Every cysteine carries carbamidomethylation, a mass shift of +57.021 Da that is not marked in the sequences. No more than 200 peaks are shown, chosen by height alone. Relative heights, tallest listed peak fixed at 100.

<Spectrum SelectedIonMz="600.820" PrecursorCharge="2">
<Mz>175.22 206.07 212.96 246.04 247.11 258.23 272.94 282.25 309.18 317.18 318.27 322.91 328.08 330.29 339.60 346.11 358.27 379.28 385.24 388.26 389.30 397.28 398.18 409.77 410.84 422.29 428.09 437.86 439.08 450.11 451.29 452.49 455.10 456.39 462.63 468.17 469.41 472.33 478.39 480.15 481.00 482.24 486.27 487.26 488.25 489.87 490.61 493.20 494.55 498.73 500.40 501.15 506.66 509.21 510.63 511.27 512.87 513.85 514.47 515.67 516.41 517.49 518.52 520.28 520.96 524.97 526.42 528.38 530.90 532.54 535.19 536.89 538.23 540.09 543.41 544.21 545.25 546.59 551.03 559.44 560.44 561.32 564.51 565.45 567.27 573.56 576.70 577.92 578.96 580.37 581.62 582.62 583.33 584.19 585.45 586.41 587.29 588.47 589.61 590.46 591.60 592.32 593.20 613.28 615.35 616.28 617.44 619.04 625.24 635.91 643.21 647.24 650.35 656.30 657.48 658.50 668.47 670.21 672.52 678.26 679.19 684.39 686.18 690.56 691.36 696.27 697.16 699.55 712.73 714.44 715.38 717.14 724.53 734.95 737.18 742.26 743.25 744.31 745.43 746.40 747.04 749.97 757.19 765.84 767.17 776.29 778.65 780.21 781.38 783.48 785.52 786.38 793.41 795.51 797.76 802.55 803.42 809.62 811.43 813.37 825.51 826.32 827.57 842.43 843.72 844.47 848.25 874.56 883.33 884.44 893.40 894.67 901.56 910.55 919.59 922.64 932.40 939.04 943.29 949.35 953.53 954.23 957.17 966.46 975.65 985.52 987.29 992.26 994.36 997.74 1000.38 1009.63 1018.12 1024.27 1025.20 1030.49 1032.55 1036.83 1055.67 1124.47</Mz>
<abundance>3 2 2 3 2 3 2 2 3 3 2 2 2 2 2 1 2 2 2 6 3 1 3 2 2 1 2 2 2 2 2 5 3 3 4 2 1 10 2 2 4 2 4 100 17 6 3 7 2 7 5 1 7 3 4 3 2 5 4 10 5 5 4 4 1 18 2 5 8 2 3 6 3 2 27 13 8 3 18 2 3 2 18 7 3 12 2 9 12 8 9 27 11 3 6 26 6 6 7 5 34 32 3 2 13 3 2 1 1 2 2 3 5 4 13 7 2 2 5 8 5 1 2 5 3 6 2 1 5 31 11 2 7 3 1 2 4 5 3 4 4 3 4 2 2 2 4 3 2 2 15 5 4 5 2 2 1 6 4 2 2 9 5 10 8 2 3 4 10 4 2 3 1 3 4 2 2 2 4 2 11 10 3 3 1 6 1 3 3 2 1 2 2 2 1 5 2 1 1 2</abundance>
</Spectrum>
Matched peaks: 175.22 y1, 487.26 y5, 586.41 y6, 657.48 y7, 785.52 y8, 842.43 y9, 472.33 y10 2+, 258.23 b3, 615.35 b7, 714.44 b8, 811.43 b9, 388.26 a5, 591.60 p-H2O 2+, 488.25 y5 isotope, 587.29 y6 isotope, 616.28 b7 isotope, 658.50 y7 isotope, 715.38 b8 isotope, 786.38 y8 isotope
Candidates:
1. AVSTGQAVPSGAR (prob. 99%)
Mods: none; Chemical formula: C49H85N17O18; Monoisotopic mass: 1199.6258 Da; Cleavages seen: 8 of 12; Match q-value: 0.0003; Protein: MI domain-containing protein (KP509_09G008000, A0A8T2U1R5); Location: 109-121; Observed mass: 1199.625 Da; Order not fixed by the main ion series: A1-S3, S10-A12

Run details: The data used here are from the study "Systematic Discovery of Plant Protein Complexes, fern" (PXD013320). Sample from Ceratopteris richardii. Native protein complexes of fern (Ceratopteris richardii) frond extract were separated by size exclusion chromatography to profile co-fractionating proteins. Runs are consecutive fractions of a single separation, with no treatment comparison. The protease used was trypsin. The instrument used was Orbitrap Fusion. Low-resolution MS/MS; allow 0.5 m/z on fragment masses.